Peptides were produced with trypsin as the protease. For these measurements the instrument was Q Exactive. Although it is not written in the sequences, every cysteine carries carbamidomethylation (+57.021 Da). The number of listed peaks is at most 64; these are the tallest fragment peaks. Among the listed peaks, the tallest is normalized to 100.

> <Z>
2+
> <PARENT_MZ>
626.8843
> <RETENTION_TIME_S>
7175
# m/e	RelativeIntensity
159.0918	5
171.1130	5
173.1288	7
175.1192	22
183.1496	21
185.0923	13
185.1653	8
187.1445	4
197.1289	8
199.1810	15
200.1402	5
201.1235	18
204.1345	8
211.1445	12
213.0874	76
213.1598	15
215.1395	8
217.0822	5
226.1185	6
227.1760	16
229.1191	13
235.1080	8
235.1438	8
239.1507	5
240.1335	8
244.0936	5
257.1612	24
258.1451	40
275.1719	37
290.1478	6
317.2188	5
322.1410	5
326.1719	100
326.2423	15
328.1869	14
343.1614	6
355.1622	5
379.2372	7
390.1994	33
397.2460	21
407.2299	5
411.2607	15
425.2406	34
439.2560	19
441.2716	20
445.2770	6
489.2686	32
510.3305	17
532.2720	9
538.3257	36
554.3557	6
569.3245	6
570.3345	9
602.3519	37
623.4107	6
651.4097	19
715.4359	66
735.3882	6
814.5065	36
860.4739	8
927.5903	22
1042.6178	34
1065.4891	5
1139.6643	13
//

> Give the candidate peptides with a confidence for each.
LPDLVLIVDQK
Match confidence: very strong, 99%
Also possible: none found

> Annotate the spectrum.
326.1719	b3
213.0874	internal-PD
715.4359	y6
258.1451	y2-NH3
602.3519	y5
275.1719	y2
538.3257	b5
814.5065	y7
425.2406	internal-PDLV
1042.6178	y9
390.1994	y3
489.2686	y4
257.1612	y2-H2O
927.5903	y8
183.1496	a2
441.2716	internal-DLVL
651.4097	b6
439.2560	b4
201.1235	internal-DL-CO
510.3305	a5
227.1760	internal-LI
199.1810	internal-LI-CO
411.2607	a4
213.1598	internal-LV
326.2423	internal-LVL
328.1869	internal-DLV
185.0923	internal-PD-CO
1139.6643	y10
229.1191	internal-DL
211.1445	b2
570.3345	y10 2+
185.1653	internal-LV-CO
623.4107	a6
343.1614	internal-VDQ
244.0936	internal-DQ

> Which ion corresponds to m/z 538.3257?
m/z 538.3257 is b5: the first 5 residues (LPDLV), charge 1+.

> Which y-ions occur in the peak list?
y2, y3, y4, y5, y6, y7, y8, y9 and y10.

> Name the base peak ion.
The peak at m/z 326.1719 is b3: the first 3 residues (LPD), charge 1+.

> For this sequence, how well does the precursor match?
The error is +8.1 ppm, given a calculated m/z of 626.8792.